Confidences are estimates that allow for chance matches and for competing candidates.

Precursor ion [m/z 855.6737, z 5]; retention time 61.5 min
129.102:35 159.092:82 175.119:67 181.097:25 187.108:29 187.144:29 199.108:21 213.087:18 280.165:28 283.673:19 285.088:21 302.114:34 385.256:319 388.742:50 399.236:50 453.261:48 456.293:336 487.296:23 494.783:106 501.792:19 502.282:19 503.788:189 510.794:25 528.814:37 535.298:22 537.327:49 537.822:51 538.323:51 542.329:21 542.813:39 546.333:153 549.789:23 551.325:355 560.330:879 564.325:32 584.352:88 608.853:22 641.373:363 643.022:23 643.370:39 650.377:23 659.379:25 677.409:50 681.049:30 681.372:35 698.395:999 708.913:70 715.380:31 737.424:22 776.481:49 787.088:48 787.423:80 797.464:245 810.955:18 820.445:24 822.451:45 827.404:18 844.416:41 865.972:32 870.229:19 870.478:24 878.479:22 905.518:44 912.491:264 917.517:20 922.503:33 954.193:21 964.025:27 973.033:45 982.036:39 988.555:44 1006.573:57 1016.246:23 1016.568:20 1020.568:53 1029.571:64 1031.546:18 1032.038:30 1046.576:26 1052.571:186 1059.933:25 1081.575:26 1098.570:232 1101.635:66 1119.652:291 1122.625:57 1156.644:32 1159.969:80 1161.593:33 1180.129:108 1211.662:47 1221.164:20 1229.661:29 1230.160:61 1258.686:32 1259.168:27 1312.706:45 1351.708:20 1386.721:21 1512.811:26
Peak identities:
- 175.119: y1
- 385.256: y3
- 456.293: y4
- 584.352: y5
- 641.373: y6
- 698.395: y7
- 797.464: y8
- 399.236: y8²⁺
- 912.491: y9
- 1098.570: y10
- 549.789: y10²⁺
- 1211.662: y11
- 1312.706: y12
- 1512.811: y14
- 1156.644: y22²⁺
- 1221.164: y23²⁺
- 1052.571: y30³⁺
- 564.325: b5
- 677.409: b6
- 776.481: b7
- 388.742: b7²⁺
- 905.518: b8
- 453.261: b8²⁺
- 1006.573: b9
- 503.788: b9²⁺
- 1119.652: b10
- 560.330: b10²⁺
- 608.853: b11²⁺
- 659.379: b12²⁺
- 708.913: b13²⁺
- 737.424: b14²⁺
- 810.955: b15²⁺
- 917.517: b17²⁺
- 982.036: b18²⁺
- 1159.969: b32³⁺
- 681.372: y7-NH3
- 865.972: y16-H2O²⁺
- 988.555: b9-H2O
- 494.783: b9-H2O²⁺
- 1101.635: b10-H2O
- 551.325: b10-H2O²⁺
- 650.377: b12-H2O²⁺
- 973.033: b18-H2O²⁺
- 181.097: internal PT-H2O
- 187.108: internal VS
- 199.108: internal PT
- 302.114: internal WD
- 159.092: imm W
Best hit: LKGHQLVETLPTVGFNVEPLKAPGHVSLTLWDVGGQAPLR (near certain)
Formula: C196H313N53O54
Intensity explained: 77%
Taxon: Homo sapiens
Measured neutral mass: 4273.332 Da
Residues whose order the peaks leave open: L1-Q5, N16-V17, P19-V26, S27-L28, P38-L39

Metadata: Source species: Homo sapiens. The protease here was trypsin. Fragmented using HCD.